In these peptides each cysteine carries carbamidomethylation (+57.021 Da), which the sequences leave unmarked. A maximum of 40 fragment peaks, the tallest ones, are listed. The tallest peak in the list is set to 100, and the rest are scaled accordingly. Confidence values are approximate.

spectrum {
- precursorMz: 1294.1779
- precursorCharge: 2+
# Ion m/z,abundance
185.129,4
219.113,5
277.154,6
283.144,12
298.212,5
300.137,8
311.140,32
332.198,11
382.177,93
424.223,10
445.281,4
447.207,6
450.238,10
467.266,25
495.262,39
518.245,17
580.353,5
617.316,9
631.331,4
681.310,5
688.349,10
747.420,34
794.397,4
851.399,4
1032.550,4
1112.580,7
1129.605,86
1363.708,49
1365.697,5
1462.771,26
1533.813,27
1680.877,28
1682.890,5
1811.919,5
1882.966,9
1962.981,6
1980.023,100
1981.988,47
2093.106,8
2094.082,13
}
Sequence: YFAIIPAMFAVAYPGLDTLNIMR
Assignment confidence: high
PTMs: none | Chemical formula: C123H187N27O30S2 | Calculated monoisotopic mass: 2586.3379 Da | Precursor error: +1.3 ppm | Share of listed intensity explained: 84% | Bonds covered: 13 of 22
Peak identities: 185.129 is int(AI) | 219.113 is int(FA) | 283.144 is a2 | 298.212 is int(AII) | 300.137 is int(PAM) | 311.140 is b2 | 332.198 is int(FAI) | 382.177 is b3 | 445.281 is int(FAII) | 447.207 is int(PAMF) | 467.266 is a4 | 495.262 is b4 | 518.245 is int(PAMFA) | 617.316 is int(PAMFAV) | 747.420 is y6 | 1032.550 is y9 | 1112.580 is y10-17 | 1129.605 is y10 | 1363.708 is y12 | 1462.771 is y13 | 1533.813 is y14 | 1680.877 is y15 | 1811.919 is y16 | 1882.966 is y17 | 1962.981 is y18-17 | 1980.023 is y18 | 2093.106 is y19

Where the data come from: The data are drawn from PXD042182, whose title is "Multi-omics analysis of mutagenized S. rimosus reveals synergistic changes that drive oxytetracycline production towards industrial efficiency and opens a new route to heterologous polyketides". The biological material was derived from Streptomyces rimosus subsp. rimosus. Recorded for this sample: material: cells. Protease used: trypsin. The measurements were made on Q Exactive HF. The software merged each recognised isotope cluster into one peak at charge 1.